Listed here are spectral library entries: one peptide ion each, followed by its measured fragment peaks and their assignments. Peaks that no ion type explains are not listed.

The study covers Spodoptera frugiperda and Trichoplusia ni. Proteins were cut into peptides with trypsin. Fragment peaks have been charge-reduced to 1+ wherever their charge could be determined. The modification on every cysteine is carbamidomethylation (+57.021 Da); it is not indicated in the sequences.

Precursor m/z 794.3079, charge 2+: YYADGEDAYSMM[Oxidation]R
136.0759 / 0.90 = imm Y; 175.1196 / 0.06 = y1; 207.1128 / 0.03 = internal YA-CO; 235.1060 / 0.02 = internal YA;
299.1395 / 1.00 = a2; 322.1542 / 0.03 = y2; 327.1340 / 0.31 = b2; 398.1712 / 0.03 = b3;
476.2317 / 0.09 = y4-CH4SO; 540.2300 / 0.10 = y4; 703.2921 / 0.10 = y5; 710.3301 / 0.20 = y6-CH4SO;
774.3311 / 0.12 = y6; 825.3571 / 0.23 = y7-CH4SO; 889.3551 / 0.12 = y7; 954.4017 / 0.03 = y8-CH4SO;
1011.4258 / 0.43 = y9-CH4SO; 1075.4199 / 0.22 = y9; 1126.4478 / 0.46 = y10-CH4SO; 1190.4509 / 0.20 = y10;
1197.4844 / 0.83 = y11-CH4SO; 1261.4867 / 0.45 = y11; 1360.5554 / 0.03 = y12-CH4SO
Chance of being right: 0.90
Other contenders: YYADGEDAYSM[Oxidation]MR, probability 0.10

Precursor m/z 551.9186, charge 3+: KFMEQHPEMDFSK
120.0808 / 0.09 = imm F; 129.1025 / 0.45 = y1-H2O; 130.0864 / 0.05 = y1-NH3; 147.1130 / 0.22 = y1;
216.1357 / 0.05 = y2-H2O; 234.1459 / 0.08 = y2; 381.2128 / 0.14 = y3; 473.1713 / 0.10 = internal PEMD;
526.2077 / 0.04 = internal MEQH; 624.2708 / 0.05 = y10²⁺; 627.2857 / 0.09 = y5; 628.7558 / 0.05 = b10-NH3²⁺;
647.2850 / 0.09 = b5-NH3; 689.7886 / 0.18 = y11²⁺; 754.8271 / 0.04 = y12-NH3²⁺; 756.3282 / 0.10 = y6;
763.3265 / 0.44 = y12²⁺; 784.3480 / 0.03 = b6-NH3; 801.3668 / 0.17 = b6; 853.3780 / 1.00 = y7;
990.4376 / 0.09 = y8; 1273.5374 / 0.24 = b10; 1653.7432 / 0.41 = p
Chance of being right: 0.99